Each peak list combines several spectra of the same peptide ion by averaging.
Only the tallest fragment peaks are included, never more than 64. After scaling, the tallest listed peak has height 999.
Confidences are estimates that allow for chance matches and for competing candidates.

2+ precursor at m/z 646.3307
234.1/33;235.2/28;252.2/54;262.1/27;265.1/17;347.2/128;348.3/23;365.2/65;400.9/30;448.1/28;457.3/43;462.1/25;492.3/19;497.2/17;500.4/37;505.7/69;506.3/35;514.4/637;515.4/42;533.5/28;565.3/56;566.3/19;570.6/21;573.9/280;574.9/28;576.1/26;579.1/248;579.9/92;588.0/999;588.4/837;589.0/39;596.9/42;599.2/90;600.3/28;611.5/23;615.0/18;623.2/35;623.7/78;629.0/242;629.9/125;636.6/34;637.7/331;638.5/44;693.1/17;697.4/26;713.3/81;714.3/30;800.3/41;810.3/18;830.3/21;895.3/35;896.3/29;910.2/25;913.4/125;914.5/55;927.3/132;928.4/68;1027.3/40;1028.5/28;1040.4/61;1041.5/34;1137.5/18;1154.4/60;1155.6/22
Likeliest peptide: HNLPHNSLNFV, 0.99
Molecular formula: C58H86N18O16 | Organism: Escherichia coli | Residues whose order the peaks leave open: none
Interpreted peaks:
234.1/33 = b2-H2O;235.2/28 = unassigned;252.2/54 = b2;262.1/27 = unassigned;265.1/17 = y2;347.2/128 = b3-H2O;348.3/23 = unassigned;365.2/65 = b3;400.9/30 = unassigned;448.1/28 = unassigned;457.3/43 = unassigned;462.1/25 = b4;492.3/19 = y4;497.2/17 = unassigned;500.4/37 = unassigned;505.7/69 = unassigned;506.3/35 = unassigned;514.4/637 = b9++;515.4/42 = unassigned;533.5/28 = unassigned;565.3/56 = unassigned;566.3/19 = unassigned;570.6/21 = unassigned;573.9/280 = unassigned;574.9/28 = unassigned;576.1/26 = unassigned;579.1/248 = y5;579.9/92 = y5 13C;588.0/999 = b10++;588.4/837 = unassigned;589.0/39 = unassigned;596.9/42 = unassigned;599.2/90 = b5;600.3/28 = b5 13C;611.5/23 = unassigned;615.0/18 = unassigned;623.2/35 = unassigned;623.7/78 = unassigned;629.0/242 = unassigned;629.9/125 = unassigned;636.6/34 = unassigned;637.7/331 = p-H2O++;638.5/44 = unassigned;693.1/17 = unassigned;697.4/26 = unassigned;713.3/81 = b6;714.3/30 = b6 13C;800.3/41 = b7;810.3/18 = unassigned;830.3/21 = y7;895.3/35 = b8-H2O;896.3/29 = unassigned;910.2/25 = unassigned;913.4/125 = b8;914.5/55 = b8 13C;927.3/132 = y8;928.4/68 = y8 13C;1027.3/40 = b9;1028.5/28 = b9 13C;1040.4/61 = y9;1041.5/34 = y9 13C;1137.5/18 = unassigned;1154.4/60 = y10;1155.6/22 = y10 13C

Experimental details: The analysed material came from Escherichia coli. The experiment used CID for fragmentation. Fragments were measured at unit resolution, so match them within 0.5 m/z.